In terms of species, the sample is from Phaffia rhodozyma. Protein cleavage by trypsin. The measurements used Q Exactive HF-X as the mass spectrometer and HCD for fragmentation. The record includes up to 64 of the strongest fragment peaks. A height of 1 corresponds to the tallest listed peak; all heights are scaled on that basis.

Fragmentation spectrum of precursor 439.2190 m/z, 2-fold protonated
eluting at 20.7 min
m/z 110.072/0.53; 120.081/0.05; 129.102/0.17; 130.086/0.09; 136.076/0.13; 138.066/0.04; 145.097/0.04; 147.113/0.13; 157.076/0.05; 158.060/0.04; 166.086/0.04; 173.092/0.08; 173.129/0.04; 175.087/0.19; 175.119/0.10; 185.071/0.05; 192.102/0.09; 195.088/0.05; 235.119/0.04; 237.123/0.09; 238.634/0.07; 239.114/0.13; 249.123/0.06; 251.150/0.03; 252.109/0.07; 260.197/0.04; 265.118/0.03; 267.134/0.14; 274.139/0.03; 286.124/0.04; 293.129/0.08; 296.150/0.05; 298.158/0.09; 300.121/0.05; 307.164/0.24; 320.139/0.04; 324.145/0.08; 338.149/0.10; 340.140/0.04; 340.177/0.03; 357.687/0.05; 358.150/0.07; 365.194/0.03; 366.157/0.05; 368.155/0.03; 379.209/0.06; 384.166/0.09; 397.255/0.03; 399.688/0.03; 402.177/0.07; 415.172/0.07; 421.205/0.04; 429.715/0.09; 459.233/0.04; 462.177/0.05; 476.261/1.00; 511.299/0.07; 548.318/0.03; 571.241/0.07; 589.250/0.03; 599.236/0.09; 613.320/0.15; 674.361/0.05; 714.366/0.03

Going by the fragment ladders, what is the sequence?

Precursor neutral mass is 876.423 Da (m/z 439.2190, charge state 2+).

The y ladder begins at 19.018 (water plus a proton) and is read from the C-terminus:
y1 175.119: +156.101 = R
y3 379.209: +204.090 = a gap that may be F + G (this step gives no order)
y4 476.261: +97.052 = P
y5 613.320: +137.059 = H
y6 714.366: +101.046 = T
MH+ minus the last y ion: 163.06 = Y

b ions in order from the N-terminus, measured from a proton (1.007):
b2 265.118: +264.111 = a gap that may be T + Y (this step gives no order)
b3 402.177: +137.059 = H

That gives YTHP[gap 204.090]R; these steps do not settle the rest.

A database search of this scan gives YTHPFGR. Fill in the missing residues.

FG accounts for the 204.090 gap (calc. 204.090).
Total: 876.424 Da calculated, 876.423 Da from the precursor.

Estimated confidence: 99%
Assignments: imm H = 110.072 | imm F = 120.081 | imm Y = 136.076 | y1 = 175.119 | internal HP = 235.119 | a2 = 237.123 | y4++ = 238.634 | internal TH = 239.114 | b2 = 265.118 | y5++ = 307.164 | y6++ = 357.687 | y3 = 379.209 | b3-H2O = 384.166 | b3 = 402.177 | y4-NH3 = 459.233 | y4 = 476.261 | y5 = 613.320 | y6 = 714.366